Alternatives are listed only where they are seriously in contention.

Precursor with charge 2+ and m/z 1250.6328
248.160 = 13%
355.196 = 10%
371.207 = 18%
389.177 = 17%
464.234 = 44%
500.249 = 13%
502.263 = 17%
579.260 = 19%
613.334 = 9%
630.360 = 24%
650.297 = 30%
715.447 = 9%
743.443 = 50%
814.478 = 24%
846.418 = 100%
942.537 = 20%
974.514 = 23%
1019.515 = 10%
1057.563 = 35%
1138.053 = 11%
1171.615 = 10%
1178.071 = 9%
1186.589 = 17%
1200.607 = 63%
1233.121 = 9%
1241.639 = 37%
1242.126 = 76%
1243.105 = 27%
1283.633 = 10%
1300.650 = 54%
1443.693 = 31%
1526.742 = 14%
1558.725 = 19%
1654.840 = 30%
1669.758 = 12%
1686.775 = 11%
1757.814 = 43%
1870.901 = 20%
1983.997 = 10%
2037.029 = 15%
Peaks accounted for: y2 (248.160) | internal-PEK (355.196) | b3-H2O (371.207) | y4 (464.234) | b4-NH3 (500.249) | internal-PYQL (502.263) | y5 (579.260) | b5-NH3 (613.334) | b5 (630.360) | y6 (650.297) | a6 (715.447) | b6 (743.443) | b7 (814.478) | y8 (846.418) | b8 (942.537) | y9 (974.514) | b9 (1057.563) | y20++ (1138.053) | b10 (1171.615) | y21-NH3++ (1178.071) | y21++ (1186.589) | y11 (1200.607) | parent-NH3++ (1242.126) | b11-NH3 (1283.633) | b11 (1300.650) | y13 (1443.693) | b13 (1526.742) | y14 (1558.725) | b14 (1654.840) | y15-NH3 (1669.758) | y15 (1686.775) | y16 (1757.814) | y17 (1870.901) | y18 (1983.997) | b18 (2037.029)
Best match: KPYQLIAQDNEPEKPVADSETK
Assignment confidence: secure, 99%
Modifications: none; Chemical formula: C109H174N28O39; Theoretical neutral mass: 2499.2493 Da; Precursor mass error: +0.7 ppm; Explained intensity: 90%; Bond coverage: 16 of 21; Taxon: Mus musculus; Neutral mass: 2499.251 Da; Order taken from the database: Y3-Q4, P12-E13, P15-V16, S19-E20, T21-K22

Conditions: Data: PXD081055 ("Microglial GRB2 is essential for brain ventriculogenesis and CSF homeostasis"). The material is from Mus musculus. Sample conditions: material: whole brain; genotype: microglia-specific Grb2 knockout (Cx3cr1-Cre Grb2 fl/fl); health: hydrocephalus. For digestion, trypsin was used. The instrument in this experiment was Q Exactive Plus; ions were fragmented by HCD.